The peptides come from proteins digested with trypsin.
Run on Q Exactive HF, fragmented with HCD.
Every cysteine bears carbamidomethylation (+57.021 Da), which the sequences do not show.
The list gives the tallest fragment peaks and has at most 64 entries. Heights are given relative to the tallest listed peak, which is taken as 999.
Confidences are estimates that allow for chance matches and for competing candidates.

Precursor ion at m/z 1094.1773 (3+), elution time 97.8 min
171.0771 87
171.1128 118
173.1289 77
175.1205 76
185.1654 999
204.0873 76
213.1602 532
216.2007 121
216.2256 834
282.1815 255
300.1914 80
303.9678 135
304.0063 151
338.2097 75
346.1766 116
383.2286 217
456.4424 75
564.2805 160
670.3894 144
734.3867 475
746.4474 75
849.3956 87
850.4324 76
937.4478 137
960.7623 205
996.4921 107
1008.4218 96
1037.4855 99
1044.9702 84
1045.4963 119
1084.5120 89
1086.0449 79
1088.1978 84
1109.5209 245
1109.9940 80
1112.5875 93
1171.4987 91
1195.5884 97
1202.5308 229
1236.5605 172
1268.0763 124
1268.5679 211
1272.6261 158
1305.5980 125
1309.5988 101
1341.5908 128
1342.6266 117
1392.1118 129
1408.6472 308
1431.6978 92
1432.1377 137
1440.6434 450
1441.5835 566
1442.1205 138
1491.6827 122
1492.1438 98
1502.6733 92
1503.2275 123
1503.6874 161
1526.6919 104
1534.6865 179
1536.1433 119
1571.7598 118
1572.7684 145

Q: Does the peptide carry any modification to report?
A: Yep: oxidation on M25.

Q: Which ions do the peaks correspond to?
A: 171.1128 (internal GI), 185.1654 (a2), 213.1602 (b2), 282.1815 (b3-H2O), 300.1914 (b3), 346.1766 (internal PTF), 383.2286 (b4-H2O), 564.2805 (y5), 670.3894 (y7-CH4SO), 734.3867 (y7), 996.4921 (y9), 1044.9702 (y17 2+), 1202.5308 (y19 2+), 1268.0763 (y20 2+), 1268.5679 (y20 2+ 13C), 1272.6261 (y11), 1309.5988 (y21-CH4SO 2+), 1341.5908 (y21 2+), 1392.1118 (y22 2+), 1408.6472 (b12), 1432.1377 (y23-NH3 2+), 1440.6434 (y23 2+), 1534.6865 (y25 2+), 1572.7684 (y13)

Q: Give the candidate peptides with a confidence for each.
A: VISTPTFMWETDYHYHYIFDGIGNM[+15.9949]VK
Conf.: confident
Other candidates: none close

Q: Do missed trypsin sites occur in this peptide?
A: None present.